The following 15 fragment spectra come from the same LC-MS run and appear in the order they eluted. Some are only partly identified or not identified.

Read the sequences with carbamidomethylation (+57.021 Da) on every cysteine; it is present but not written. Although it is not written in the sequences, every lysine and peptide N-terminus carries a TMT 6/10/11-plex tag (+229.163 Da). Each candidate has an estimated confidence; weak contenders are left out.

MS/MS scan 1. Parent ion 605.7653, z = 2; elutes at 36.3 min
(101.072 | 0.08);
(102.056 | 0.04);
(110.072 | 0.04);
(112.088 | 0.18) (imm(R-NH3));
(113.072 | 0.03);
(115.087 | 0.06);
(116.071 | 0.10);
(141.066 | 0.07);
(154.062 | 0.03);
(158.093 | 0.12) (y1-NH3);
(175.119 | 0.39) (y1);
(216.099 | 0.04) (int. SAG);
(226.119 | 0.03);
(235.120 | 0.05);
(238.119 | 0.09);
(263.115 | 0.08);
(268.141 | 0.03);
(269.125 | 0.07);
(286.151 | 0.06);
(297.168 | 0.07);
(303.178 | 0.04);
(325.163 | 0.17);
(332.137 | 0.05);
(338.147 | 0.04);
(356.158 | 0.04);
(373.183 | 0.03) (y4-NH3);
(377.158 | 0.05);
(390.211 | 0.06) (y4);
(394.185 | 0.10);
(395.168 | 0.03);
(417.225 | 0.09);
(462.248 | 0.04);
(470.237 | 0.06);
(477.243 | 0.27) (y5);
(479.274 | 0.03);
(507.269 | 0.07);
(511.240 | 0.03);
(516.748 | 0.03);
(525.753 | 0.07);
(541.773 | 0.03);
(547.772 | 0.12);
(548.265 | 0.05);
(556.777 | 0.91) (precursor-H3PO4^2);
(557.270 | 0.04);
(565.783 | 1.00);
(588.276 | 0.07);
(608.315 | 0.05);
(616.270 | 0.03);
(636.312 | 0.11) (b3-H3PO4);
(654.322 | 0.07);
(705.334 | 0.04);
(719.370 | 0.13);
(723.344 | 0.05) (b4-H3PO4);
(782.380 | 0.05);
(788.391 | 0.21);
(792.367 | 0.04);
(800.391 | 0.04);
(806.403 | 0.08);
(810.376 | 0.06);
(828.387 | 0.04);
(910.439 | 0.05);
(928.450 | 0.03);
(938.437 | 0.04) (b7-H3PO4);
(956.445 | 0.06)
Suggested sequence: RT[+79.9663]S[+79.9663]SAGSR
Match confidence: tentative, 50%
Alternatives: something unlisted, tentative, 50%
Observed mass: 1209.516 Da

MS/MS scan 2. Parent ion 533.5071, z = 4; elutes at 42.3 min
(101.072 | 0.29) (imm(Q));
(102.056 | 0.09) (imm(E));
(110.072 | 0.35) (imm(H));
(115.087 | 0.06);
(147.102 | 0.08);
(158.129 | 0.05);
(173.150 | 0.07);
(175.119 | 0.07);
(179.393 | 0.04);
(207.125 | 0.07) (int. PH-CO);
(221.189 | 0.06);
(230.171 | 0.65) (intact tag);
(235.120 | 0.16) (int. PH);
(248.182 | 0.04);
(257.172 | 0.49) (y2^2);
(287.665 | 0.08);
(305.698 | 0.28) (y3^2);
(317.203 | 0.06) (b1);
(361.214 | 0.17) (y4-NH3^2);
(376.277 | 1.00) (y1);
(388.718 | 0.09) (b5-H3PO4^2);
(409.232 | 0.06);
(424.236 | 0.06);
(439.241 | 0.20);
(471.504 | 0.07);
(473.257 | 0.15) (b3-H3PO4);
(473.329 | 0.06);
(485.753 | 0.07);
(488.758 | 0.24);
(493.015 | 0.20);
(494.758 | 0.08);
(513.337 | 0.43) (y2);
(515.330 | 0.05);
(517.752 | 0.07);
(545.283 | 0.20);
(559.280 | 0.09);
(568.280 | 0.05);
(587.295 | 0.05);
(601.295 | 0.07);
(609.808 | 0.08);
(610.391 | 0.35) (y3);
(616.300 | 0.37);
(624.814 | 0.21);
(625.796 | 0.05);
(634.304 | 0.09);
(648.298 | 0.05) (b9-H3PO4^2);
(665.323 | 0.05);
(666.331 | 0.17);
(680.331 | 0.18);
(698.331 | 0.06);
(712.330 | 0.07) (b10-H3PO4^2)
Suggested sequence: SS[+79.9663]SFREM[+15.9949]ENQPHK
Match confidence: tentative, 45%
Alternatives: SSS[+79.9663]FREM[+15.9949]ENQPHK, tentative, 40%; something unlisted, doubtful, 15%
The fragments leave the site open.
Observed mass: 2129.999 Da

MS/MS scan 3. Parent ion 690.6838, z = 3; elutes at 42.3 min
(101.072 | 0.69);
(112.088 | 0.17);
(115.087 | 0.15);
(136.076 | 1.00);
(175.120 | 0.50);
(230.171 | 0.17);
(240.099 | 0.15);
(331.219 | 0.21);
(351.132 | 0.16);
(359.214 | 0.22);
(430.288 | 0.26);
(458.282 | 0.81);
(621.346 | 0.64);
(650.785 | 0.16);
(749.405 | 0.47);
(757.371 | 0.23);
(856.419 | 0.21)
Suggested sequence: no peptide assigned
Observed mass: 2069.030 Da

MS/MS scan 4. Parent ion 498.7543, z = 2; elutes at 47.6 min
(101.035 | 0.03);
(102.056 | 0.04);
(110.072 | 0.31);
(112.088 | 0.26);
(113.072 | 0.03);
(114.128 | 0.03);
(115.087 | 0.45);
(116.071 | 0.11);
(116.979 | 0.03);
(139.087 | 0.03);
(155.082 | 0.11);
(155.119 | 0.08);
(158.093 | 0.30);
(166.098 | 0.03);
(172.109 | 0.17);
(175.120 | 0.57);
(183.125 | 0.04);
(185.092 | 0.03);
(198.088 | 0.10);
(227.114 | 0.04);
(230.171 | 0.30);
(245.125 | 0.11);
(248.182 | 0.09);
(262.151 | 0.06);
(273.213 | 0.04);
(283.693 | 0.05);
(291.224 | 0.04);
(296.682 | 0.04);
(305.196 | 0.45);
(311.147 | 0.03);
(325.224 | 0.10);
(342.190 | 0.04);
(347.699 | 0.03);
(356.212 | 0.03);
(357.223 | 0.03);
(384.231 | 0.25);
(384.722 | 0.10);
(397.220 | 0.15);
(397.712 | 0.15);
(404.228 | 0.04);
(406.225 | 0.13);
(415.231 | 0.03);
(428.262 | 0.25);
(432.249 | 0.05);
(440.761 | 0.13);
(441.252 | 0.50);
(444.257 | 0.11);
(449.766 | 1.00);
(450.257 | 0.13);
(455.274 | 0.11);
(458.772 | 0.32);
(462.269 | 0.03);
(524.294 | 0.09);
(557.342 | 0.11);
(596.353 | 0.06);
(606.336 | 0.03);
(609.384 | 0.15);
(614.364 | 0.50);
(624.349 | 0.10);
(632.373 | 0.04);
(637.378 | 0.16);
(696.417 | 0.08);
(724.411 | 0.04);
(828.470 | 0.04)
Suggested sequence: unknown
Observed mass: 995.494 Da

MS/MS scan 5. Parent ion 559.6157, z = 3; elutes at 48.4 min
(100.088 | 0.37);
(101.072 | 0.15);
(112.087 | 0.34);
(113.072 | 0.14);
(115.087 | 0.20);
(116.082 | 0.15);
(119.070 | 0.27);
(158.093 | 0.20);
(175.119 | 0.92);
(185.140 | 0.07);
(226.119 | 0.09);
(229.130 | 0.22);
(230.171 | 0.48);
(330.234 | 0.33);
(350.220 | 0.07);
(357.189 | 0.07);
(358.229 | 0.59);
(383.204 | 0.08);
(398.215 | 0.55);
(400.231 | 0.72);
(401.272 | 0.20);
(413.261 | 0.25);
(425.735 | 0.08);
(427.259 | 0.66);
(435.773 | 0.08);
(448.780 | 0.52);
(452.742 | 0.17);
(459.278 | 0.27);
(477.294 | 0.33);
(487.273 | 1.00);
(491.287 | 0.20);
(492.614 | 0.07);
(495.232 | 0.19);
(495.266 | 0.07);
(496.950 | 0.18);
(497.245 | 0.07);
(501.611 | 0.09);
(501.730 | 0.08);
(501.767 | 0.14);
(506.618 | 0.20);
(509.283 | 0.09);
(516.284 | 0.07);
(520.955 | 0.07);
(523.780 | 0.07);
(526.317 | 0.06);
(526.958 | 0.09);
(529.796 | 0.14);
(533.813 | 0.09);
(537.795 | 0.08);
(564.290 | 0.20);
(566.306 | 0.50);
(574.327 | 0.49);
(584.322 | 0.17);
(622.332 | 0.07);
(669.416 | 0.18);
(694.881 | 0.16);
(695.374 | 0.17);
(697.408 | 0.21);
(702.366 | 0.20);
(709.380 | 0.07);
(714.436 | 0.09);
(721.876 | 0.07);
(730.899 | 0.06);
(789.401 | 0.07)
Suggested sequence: no reliable match
Observed mass: 1675.825 Da

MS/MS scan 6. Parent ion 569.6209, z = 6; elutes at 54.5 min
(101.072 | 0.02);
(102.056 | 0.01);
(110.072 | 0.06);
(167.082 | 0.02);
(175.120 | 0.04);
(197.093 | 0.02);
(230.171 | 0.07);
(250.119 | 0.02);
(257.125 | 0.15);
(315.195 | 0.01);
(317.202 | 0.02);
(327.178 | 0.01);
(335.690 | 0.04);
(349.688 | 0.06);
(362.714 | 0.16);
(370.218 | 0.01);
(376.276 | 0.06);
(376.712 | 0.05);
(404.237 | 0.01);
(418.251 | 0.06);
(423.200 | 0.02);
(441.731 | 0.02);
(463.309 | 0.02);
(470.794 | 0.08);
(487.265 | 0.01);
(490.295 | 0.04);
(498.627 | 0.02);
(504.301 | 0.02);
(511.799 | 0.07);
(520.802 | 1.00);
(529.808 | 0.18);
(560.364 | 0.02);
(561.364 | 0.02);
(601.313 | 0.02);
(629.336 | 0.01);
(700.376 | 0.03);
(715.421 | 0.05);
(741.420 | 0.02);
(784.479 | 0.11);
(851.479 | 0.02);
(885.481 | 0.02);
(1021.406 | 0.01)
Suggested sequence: no peptide assigned
Observed mass: 3411.682 Da

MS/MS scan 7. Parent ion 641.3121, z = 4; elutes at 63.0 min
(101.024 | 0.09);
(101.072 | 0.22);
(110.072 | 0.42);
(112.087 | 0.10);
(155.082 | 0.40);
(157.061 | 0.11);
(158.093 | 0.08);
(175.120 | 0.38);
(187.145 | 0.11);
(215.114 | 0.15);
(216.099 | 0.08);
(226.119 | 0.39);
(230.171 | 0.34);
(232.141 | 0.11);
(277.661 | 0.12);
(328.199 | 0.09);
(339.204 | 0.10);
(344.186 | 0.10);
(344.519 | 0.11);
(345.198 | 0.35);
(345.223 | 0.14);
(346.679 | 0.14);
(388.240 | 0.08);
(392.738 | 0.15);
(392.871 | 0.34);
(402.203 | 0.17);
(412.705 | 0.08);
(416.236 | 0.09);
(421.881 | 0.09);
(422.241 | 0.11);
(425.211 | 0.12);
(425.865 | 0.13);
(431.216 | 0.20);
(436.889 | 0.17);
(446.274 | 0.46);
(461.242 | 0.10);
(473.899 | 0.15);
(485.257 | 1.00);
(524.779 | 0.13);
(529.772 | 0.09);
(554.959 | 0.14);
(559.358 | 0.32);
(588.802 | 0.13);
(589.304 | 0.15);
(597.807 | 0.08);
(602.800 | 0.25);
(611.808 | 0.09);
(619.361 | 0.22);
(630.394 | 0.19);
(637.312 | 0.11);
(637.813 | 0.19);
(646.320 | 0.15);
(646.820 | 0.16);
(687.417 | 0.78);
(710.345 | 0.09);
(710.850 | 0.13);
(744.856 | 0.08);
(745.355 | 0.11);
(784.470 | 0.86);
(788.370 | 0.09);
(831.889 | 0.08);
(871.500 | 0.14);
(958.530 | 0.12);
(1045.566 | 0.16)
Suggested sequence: not identified
Observed mass: 2561.219 Da

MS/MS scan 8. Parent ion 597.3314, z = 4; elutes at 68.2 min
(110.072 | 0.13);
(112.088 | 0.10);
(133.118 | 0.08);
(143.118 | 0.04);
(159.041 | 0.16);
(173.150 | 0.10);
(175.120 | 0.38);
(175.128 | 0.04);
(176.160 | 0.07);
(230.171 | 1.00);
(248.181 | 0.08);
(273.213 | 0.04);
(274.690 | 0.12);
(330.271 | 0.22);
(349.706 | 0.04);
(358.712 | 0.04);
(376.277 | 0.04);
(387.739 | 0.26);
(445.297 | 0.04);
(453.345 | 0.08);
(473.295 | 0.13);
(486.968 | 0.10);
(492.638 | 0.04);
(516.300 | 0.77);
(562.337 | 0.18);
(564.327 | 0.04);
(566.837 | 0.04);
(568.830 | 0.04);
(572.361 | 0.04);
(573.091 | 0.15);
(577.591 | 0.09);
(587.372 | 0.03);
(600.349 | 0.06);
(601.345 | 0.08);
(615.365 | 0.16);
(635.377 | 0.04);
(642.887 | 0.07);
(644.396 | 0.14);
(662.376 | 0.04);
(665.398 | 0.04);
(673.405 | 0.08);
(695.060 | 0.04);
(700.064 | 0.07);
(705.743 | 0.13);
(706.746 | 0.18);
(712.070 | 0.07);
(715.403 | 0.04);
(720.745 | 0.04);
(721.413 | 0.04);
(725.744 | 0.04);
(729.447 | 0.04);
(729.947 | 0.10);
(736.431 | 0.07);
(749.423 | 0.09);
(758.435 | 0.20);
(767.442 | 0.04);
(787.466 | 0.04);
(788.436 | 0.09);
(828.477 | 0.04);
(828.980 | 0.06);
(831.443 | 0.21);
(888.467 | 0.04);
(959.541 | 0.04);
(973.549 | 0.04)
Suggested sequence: no peptide assigned
Observed mass: 2385.296 Da

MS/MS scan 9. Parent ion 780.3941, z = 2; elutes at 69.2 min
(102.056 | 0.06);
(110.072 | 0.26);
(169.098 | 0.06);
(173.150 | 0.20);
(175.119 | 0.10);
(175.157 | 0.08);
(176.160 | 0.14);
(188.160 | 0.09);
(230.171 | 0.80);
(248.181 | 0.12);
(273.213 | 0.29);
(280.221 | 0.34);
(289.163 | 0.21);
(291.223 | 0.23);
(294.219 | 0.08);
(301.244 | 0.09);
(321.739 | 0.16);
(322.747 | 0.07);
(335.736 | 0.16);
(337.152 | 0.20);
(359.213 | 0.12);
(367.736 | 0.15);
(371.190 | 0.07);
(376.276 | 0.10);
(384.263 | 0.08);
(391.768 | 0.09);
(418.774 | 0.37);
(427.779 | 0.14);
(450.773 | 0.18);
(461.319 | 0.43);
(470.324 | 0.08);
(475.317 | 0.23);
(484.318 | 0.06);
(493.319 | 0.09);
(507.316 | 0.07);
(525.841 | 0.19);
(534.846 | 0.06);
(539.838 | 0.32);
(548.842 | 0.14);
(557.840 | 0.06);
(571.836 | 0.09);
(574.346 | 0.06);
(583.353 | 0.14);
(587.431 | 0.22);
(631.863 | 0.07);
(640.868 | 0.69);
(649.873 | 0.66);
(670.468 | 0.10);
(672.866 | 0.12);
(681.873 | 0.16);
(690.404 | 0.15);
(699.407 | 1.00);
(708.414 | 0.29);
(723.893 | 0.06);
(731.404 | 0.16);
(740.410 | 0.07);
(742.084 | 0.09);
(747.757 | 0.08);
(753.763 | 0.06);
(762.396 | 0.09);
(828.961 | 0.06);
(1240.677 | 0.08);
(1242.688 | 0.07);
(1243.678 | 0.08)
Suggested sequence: no peptide assigned
Observed mass: 1558.774 Da

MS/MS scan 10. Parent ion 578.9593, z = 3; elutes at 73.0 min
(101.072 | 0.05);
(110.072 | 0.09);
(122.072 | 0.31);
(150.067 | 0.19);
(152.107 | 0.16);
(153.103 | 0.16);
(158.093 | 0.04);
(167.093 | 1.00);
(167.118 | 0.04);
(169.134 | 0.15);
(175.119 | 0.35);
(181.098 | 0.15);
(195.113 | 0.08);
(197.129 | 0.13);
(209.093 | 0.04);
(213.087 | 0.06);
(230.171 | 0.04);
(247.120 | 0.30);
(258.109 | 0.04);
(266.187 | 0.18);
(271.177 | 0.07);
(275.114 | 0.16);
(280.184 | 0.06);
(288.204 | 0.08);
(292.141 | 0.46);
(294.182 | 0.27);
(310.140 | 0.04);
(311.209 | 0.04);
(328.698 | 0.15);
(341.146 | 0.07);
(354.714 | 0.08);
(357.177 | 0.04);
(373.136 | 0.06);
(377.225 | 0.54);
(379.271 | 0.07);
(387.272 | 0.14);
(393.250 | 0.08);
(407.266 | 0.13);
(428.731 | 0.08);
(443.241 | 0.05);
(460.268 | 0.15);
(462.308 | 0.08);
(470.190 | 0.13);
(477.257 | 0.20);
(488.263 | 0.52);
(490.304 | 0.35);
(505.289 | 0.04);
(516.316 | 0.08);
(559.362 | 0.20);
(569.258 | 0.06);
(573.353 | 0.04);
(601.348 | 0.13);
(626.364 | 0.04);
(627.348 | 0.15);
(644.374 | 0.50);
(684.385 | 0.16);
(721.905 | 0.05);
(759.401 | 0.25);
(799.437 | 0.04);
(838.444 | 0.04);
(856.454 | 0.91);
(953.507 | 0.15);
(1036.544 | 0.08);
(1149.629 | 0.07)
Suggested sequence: unassigned
Observed mass: 1733.856 Da

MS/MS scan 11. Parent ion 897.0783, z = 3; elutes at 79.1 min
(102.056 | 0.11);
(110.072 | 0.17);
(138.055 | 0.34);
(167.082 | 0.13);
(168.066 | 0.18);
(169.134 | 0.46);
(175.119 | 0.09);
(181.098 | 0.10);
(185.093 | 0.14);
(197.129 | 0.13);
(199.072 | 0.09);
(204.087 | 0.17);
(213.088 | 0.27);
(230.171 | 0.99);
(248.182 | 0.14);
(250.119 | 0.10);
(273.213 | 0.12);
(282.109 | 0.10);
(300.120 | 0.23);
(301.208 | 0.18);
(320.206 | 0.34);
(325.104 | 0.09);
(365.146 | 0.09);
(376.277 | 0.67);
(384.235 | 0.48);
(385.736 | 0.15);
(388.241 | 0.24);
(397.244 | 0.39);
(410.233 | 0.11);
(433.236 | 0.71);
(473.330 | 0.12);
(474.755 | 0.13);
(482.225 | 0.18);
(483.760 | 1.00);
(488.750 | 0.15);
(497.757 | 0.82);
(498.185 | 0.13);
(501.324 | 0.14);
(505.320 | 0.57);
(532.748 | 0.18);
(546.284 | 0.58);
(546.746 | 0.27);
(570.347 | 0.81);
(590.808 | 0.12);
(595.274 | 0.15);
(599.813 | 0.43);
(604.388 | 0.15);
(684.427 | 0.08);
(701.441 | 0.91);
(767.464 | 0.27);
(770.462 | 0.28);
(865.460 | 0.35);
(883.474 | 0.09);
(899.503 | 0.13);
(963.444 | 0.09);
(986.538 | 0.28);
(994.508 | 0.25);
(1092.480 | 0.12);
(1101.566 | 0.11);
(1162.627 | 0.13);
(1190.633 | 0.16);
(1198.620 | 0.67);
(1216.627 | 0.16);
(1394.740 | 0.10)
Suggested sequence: no reliable match
Observed mass: 2688.213 Da

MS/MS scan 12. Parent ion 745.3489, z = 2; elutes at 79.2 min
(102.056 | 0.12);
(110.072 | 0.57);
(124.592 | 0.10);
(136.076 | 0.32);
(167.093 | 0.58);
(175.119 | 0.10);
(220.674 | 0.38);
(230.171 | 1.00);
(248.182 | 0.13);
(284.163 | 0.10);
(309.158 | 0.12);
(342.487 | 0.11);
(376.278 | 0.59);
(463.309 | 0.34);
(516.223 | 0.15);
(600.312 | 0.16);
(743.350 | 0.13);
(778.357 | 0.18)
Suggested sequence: no peptide assigned
Observed mass: 1488.683 Da

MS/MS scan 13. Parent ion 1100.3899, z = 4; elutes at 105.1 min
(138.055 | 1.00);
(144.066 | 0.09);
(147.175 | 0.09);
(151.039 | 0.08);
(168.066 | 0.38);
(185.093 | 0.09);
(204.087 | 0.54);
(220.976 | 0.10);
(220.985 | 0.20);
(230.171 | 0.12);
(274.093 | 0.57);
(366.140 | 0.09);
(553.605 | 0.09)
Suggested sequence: no reliable match
Observed mass: 4397.530 Da

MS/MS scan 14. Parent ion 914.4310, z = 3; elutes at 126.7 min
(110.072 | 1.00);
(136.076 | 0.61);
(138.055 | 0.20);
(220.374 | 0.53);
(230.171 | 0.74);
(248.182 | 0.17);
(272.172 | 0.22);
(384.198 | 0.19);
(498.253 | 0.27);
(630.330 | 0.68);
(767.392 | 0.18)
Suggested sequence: unidentified
Observed mass: 2740.271 Da

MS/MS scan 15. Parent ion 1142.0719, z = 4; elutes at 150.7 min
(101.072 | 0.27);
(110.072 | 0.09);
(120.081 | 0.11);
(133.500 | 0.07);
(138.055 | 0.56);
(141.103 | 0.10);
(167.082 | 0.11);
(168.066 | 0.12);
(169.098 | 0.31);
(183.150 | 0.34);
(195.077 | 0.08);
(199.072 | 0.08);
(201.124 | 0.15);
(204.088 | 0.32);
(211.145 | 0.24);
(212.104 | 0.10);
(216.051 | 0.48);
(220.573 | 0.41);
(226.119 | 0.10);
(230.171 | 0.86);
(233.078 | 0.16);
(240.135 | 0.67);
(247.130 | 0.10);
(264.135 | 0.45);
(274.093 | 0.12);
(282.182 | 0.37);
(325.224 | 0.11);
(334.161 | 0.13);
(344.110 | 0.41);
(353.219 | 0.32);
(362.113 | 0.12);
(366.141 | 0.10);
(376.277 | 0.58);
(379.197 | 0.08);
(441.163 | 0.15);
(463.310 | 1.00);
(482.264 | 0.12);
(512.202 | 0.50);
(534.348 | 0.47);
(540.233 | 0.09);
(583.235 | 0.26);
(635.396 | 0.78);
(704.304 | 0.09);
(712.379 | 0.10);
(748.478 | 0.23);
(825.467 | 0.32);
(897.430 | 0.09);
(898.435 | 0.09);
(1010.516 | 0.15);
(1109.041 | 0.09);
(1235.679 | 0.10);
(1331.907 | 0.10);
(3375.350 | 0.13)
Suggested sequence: unknown
Observed mass: 4564.258 Da

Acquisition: The sample was taken from Mus musculus. Phosphoproteomics of mouse models of neurodegeneration (CK-p25, 5XFAD, Tau P301S) in hippocampus and cortex, compared with wild-type or control mice. TMT-multiplexed peptides were enriched for phosphotyrosine, MAPK/CDK substrate motifs or global phosphopeptides. Experimental condition: method: TMT labelled, phosphopeptide enrichment, LC-MS/MS. Protease used: trypsin. Spectra were acquired by HCD fragmentation.